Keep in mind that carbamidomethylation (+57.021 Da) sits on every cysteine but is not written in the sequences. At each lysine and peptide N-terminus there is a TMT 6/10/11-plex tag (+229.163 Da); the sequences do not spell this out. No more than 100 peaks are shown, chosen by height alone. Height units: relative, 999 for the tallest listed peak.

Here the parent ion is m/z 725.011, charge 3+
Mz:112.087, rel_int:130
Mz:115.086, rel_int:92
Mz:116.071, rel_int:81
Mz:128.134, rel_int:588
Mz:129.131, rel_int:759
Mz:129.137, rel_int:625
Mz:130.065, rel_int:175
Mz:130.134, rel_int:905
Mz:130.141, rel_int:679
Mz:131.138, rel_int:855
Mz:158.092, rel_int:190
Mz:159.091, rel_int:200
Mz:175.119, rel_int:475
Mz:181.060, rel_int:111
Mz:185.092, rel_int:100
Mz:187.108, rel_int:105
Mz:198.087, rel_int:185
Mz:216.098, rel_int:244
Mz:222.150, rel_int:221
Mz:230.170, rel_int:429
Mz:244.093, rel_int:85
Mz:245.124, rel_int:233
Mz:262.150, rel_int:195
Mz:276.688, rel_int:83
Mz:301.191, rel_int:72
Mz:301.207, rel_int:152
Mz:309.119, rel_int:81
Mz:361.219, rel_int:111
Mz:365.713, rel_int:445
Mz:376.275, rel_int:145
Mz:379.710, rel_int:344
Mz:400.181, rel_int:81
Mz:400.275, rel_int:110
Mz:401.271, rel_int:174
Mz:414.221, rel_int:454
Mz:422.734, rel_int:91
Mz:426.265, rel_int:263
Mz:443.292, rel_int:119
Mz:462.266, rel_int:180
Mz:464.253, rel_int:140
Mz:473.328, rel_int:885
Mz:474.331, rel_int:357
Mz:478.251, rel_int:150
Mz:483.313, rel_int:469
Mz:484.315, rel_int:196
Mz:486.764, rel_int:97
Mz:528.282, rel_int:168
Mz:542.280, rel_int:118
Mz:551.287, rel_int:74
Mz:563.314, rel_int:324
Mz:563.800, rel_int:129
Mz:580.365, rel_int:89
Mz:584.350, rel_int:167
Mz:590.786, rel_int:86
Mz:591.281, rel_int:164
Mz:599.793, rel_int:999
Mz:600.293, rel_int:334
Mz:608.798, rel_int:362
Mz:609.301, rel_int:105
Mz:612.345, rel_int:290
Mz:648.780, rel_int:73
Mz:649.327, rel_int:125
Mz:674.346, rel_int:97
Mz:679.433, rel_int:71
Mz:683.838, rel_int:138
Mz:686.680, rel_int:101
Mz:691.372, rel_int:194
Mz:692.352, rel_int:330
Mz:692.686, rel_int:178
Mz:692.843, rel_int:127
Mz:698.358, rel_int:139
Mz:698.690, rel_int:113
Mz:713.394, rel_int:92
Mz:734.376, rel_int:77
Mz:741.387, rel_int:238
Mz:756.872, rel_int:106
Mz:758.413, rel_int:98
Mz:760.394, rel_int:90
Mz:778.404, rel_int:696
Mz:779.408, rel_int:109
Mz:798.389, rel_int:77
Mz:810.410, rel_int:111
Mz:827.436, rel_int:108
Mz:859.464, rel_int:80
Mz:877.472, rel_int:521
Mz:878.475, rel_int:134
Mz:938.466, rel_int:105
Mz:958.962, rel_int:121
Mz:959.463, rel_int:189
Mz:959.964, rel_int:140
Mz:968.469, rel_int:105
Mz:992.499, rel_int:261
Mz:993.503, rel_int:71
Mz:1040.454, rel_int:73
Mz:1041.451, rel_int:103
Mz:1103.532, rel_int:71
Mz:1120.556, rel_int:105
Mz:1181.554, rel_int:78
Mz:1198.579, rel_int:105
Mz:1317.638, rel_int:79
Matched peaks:
- y1, 175.119
- y2, 262.150
- y3, 361.219
- y4, 462.266
- y5, 563.314
- y6, 691.372
- y7, 778.404
- y8, 877.472
- y9, 992.499
- y10, 1120.556
- b2, 443.292
- b2^2, 222.150
- b4, 758.413
- b4^2, 379.710
- b8^2, 648.780
- y1-NH3, 158.092
- y2-NH3, 245.124
- y6-NH3, 674.346
- y7-H2O, 760.394
- y8-H2O, 859.464
- y10-NH3, 1103.532
- y12-H3PO4, 1317.638
- b2-NH3, 426.265
- b3-NH3, 612.345
- b4-NH3, 741.387
- b5-H3PO4, 827.436
- b5-H3PO4^2, 414.221
- b6-H3PO4^2, 478.251
- b7-H3PO4^2, 542.280
- b8-H3PO4, 1198.579
- b8-H3PO4^2, 599.793
- b9-H3PO4^2, 649.327
- b10-H3PO4^2, 692.843
- b11-H3PO4^2, 756.872
- parent-H3PO4^3, 692.352
- internal-VS, 187.108
- internal-SQ-H2O, 198.087
- internal-SQ, 216.098
- internal-QD, 244.093
- imm. R-NH3, 112.087
- imm. W, 159.091
- tag ion, 230.170
- tag reporter, 128.134
- tag reporter, 129.131
- tag reporter, 129.137
- tag reporter, 130.134
- tag reporter, 130.141
- tag reporter, 131.138
- b8-H3PO4^2 M+1, 600.293
- parent-H3PO4^3 M+1, 692.686
- y7 M+1, 779.408
- y8 M+1, 878.475
- y9 M+1, 993.503
Peptide call: GRWES(+79.97)QQDVSQTTVSR
Chance of being right: 0.99
PTMs: phosphorylation on S5
Intensity explained: 67%
Protein: Kinesin-like protein KIF13B (KIF13B, Q9NQT8)
Species: Homo sapiens
Measured neutral mass: 2172.011 Da
Stretches of unproven order: G1-R2, W3-E4, S5-Q6

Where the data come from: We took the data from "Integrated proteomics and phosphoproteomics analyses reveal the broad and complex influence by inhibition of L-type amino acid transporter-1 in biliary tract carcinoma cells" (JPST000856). The sample was sourced from Homo sapiens. Experimental condition: strain: KKU-100; material: biliary tract cancer cells; extract: IMAC phosphopeptide enrichment. Proteins were cut into peptides with trypsin. Data were collected on Q Exactive.